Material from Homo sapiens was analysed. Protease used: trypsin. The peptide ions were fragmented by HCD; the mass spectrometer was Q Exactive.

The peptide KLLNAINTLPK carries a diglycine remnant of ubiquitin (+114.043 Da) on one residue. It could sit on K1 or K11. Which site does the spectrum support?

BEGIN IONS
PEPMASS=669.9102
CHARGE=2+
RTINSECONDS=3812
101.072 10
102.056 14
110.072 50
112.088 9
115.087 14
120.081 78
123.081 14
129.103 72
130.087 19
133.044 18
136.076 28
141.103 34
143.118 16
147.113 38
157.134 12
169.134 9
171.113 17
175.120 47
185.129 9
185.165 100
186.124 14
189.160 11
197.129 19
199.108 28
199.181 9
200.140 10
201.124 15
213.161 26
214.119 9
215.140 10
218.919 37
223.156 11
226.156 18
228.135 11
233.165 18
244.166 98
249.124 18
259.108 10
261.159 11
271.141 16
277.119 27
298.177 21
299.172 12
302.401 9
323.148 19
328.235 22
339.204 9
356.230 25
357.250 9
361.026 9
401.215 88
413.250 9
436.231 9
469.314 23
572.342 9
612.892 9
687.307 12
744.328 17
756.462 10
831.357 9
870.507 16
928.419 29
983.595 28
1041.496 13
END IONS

Modified at K1: K(+114.04)LLNAINTLPK. When tested against y1+ at 147.113, y2+ at 244.166 and y9+ at 983.595, the placement at K1 holds and the placement at K11 does not.

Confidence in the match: 99%
Peak annotations:
- y1+, 147.11
- y2+, 244.17
- y3+, 357.25
- y5+, 572.34
- y7+, 756.46
- y8+, 870.51
- y9+, 983.60
- b2+, 356.23
- b3+, 469.31
- y1-H2O+, 129.10
- y1-NH3+, 130.09
- y2-H2O+, 226.16
- b2-NH3+, 339.20
- a2+, 328.24
- int. LNA, 299.17